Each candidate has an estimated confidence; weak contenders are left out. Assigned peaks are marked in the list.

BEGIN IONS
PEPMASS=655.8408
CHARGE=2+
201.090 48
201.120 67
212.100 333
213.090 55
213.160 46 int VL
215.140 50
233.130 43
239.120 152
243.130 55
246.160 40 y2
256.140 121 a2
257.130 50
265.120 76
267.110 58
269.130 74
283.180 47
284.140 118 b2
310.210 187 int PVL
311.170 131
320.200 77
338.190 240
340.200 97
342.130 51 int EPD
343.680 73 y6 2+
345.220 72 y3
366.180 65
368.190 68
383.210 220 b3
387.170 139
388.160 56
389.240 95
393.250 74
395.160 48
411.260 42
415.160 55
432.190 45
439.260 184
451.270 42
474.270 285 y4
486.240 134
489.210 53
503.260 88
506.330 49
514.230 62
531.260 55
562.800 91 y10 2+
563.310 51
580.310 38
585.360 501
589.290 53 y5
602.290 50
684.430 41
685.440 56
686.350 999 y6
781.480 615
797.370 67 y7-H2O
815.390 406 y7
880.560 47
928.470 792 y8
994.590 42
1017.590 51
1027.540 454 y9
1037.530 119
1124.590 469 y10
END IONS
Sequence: WPVLEPDEVAR
Posterior probability: 99%
Modifications: none; Molecular formula: C60H91N15O18; Error: +0.3 ppm; Matched intensity: 50%; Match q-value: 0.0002; Source protein: 17-beta-hydroxysteroid dehydrogenase 13 (Hsd17b13, Q5M875); Taxon: Rattus norvegicus; Measured neutral mass: 1309.667 Da; Specificity: one end was not made by the enzyme

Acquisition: The origin of the sample is Rattus norvegicus. Digestion enzyme: trypsin. Acquisition instrument: Q Exactive HF-X.